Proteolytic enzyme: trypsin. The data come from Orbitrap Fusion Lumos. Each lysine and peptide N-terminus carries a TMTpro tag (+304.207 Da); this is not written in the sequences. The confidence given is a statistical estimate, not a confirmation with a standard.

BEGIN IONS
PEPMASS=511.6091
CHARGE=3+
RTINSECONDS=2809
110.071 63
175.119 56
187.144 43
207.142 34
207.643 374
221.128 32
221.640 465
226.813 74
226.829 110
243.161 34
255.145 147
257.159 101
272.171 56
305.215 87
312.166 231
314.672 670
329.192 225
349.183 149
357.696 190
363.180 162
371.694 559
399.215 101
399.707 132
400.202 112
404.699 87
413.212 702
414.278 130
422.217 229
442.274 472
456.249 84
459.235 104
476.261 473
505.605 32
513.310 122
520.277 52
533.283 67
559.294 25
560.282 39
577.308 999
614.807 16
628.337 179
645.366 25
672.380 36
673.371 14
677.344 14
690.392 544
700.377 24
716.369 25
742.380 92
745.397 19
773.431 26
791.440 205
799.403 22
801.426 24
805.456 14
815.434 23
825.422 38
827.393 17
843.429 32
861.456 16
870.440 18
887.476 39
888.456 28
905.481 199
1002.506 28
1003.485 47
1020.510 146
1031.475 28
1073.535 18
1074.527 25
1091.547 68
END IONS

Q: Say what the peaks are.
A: 175.119 [y1], 272.171 [y2], 329.192 [y3], 476.261 [y4], 577.308 [y5], 690.392 [y6], 791.440 [y7], 905.481 [y8], 1020.510 [y9], 1091.547 [y10], 442.274 [b1], 221.640 [b1²⁺], 513.310 [b2], 257.159 [b2²⁺], 628.337 [b3], 314.672 [b3²⁺], 742.380 [b4], 371.694 [b4²⁺], 843.429 [b5], 422.217 [b5²⁺], 255.145 [y2-NH3], 312.166 [y3-NH3], 459.235 [y4-NH3], 559.294 [y5-H2O], 560.282 [y5-NH3], 672.380 [y6-H2O], 673.371 [y6-NH3], 773.431 [y7-H2O], 887.476 [y8-H2O], 888.456 [y8-NH3], 1002.506 [y9-H2O], 1003.485 [y9-NH3], 1073.535 [y10-H2O], 1074.527 [y10-NH3], 363.180 [b4-NH3²⁺], 825.422 [b5-H2O], 413.212 [b5-H2O²⁺], 520.277 [b7-H2O²⁺], 414.278 [a1], 815.434 [a5], 505.605 [precursor-H2O³⁺], 110.071 [imm H], 305.215 [intact tag]

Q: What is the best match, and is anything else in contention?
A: HADNTLTFGPR (confident)

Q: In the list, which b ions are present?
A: b1, b2, b3, b4 and b5.